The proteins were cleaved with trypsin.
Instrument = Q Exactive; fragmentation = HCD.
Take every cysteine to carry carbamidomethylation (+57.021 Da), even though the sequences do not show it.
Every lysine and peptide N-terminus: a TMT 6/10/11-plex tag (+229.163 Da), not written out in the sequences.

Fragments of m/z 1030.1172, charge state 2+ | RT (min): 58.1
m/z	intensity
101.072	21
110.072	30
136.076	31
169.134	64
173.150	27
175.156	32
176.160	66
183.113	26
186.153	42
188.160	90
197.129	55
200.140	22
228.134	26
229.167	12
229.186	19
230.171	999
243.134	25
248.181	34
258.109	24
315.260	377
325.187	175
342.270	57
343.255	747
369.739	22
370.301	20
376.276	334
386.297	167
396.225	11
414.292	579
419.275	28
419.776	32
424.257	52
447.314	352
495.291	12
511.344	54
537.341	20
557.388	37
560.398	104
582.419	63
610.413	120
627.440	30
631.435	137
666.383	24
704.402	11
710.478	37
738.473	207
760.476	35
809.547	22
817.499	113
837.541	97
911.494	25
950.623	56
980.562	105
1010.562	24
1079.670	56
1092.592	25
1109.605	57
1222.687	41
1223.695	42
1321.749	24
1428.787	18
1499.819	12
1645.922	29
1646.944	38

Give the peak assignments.
y1 +K at 376.28 | y2 +A at 447.31 | y3 +I at 560.40 | y4 +A at 631.44 | y5 +E at 760.48 | y6 +G at 817.50 | y7 +Y at 980.56 | y8 +E at 1109.61 | y9 +L at 1222.69 | y10 +V at 1321.75 | b1 +L at 343.26 | b2 +A at 414.29 | b3 +P at 511.34 | b4 +V at 610.41 | b5 +Q at 738.47 | b6 +V at 837.54 | b7 +L at 950.62 | b8 +E at 1079.67 | b11 +YGE at 1428.79 | b12 +A at 1499.82 | a1 at 315.26 | a2 at 386.30 | a4 at 582.42 | a5 at 710.48 | a6 at 809.55 | int. PV-CO at 169.13 | int. PV at 197.13 | int. VQ-CO at 200.14 | int. VQ at 228.13 | int. LE at 243.13 | int. GEA at 258.11 | int. PVQ at 325.19 | int. APVQ at 396.23 | int. PVQV at 424.26 | int. PVQVL at 537.34 | int. PVQVLE at 666.38 | Imm-Q at 101.07 | Imm-Y at 136.08 | whole tag at 230.17 | y9 M+1 at 1223.70

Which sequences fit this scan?
LAPVQVLEYGEAIAK, 99%

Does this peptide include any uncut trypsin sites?
It has none.